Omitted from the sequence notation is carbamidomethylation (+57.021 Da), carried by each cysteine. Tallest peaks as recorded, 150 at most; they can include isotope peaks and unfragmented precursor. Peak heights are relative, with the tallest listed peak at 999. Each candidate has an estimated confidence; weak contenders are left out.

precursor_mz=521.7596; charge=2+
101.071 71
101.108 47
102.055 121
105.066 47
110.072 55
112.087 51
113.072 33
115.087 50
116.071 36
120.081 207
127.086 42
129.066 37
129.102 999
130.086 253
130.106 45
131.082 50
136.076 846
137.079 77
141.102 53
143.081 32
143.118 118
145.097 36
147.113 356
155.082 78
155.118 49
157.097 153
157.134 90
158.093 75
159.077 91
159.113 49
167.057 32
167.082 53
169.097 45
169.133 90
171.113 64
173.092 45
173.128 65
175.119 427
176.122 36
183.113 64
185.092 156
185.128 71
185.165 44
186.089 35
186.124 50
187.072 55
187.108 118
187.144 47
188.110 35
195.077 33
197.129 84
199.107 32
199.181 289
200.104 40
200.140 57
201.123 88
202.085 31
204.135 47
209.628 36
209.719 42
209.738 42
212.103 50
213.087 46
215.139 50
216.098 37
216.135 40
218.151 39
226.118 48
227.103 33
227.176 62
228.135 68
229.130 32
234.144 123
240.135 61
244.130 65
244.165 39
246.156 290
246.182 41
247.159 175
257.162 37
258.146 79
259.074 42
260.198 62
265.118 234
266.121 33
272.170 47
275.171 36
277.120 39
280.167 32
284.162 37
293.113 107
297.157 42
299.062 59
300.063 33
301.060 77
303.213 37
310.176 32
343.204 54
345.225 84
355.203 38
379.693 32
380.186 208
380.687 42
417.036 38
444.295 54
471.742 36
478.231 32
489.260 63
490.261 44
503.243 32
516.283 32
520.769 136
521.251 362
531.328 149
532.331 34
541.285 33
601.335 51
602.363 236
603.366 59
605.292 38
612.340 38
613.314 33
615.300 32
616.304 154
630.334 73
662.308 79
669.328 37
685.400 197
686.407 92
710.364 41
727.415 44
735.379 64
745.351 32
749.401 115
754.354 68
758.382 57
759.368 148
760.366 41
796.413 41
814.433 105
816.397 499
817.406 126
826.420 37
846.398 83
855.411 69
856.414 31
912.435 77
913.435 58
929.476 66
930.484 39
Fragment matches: 175.12 -> y1 +R, 605.29 -> y5, 662.31 -> y6 +G, 759.37 -> y7 +P, 380.19 -> y7^2+, 846.40 -> y8 +S, 197.13 -> b2 +VP, 284.16 -> b3 +S, 158.09 -> y1-NH3, 169.13 -> a2, 112.09 -> Imm-R-NH3, 176.12 -> y1 13C, 380.69 -> y7^2+ 13C, 760.37 -> y7 13C
Assignment: VPSPGN[Deamidated]DISR
Estimated probability: 55%
Alternative assignments: n/a

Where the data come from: The sample was digested using trypsin. Instrument = Q Exactive HF.